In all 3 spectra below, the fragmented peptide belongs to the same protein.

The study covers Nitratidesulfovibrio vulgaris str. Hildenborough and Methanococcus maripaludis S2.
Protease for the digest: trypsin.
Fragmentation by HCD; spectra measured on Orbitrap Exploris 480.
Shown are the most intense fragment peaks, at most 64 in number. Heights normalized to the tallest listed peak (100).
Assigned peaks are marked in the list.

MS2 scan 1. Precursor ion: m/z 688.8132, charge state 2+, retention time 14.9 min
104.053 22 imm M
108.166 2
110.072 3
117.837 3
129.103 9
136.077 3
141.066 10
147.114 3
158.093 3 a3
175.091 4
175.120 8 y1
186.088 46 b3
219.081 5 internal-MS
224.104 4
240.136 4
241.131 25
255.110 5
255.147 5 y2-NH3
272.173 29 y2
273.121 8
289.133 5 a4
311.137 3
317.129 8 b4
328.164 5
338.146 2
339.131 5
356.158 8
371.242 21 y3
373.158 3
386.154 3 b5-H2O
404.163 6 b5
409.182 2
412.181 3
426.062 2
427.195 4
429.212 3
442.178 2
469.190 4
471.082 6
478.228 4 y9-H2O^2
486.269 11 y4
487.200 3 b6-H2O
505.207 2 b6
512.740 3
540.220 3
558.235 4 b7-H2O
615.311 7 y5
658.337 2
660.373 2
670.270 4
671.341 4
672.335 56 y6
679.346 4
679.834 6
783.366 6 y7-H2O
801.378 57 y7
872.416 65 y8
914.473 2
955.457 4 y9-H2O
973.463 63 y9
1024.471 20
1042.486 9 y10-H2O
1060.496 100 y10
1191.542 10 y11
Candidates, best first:
1. GGAMSTAEGEDVPR - 99%

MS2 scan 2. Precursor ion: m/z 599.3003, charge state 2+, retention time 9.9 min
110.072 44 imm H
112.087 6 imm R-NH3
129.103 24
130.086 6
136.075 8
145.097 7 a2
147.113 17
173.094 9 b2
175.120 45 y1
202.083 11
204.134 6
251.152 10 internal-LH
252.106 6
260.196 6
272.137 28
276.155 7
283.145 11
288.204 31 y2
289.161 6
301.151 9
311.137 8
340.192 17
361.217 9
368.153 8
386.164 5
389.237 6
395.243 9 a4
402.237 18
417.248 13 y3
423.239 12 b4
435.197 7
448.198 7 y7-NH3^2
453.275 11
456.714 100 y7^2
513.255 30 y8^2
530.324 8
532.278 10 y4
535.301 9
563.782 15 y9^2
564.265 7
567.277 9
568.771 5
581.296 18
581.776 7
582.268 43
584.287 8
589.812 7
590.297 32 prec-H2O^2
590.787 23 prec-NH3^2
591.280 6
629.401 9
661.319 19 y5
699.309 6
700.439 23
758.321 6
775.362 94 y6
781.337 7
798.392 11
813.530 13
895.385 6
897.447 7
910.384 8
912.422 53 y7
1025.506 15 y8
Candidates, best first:
1. ATLHNEDEIR - 99%

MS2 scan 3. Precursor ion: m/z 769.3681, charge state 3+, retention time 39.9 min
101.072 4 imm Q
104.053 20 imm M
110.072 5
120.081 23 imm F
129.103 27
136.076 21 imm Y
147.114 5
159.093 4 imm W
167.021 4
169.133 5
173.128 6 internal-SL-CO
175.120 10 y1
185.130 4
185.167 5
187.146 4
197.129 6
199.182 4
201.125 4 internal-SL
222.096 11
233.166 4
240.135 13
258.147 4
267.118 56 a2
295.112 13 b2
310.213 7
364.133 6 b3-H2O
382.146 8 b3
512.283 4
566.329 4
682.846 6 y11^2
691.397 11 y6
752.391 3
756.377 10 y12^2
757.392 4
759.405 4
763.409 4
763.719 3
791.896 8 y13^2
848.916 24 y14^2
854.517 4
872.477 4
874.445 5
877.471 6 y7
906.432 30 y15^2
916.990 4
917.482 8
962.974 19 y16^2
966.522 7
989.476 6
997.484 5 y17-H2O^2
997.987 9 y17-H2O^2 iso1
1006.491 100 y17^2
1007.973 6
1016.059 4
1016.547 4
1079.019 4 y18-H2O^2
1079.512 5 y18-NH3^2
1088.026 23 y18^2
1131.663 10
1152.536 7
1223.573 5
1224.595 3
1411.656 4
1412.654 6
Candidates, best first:
1. MYSLDNAFSRDEWGAFIQR - 99%
Further peaks fit a co-eluting peptide: EKTLPVILSTAYDSFQHDLK [z=3] - 147.114 is y1, 258.147 is b2, 512.283 is y4, 874.445 is y7, 989.476 is y8, 1152.536 is y9, 1223.573 is y10, 1411.656 is y12

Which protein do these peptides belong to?
DNA ligase (ligA, Q72BM7, Nitratidesulfovibrio vulgaris).

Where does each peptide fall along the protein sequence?
MYSLDNAFSRDEWGAFIQR (114-132), ATLHNEDEIR (393-402), GGAMSTAEGEDVPR (777-790).

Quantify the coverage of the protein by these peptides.
43 of 799 residues, which is 5%.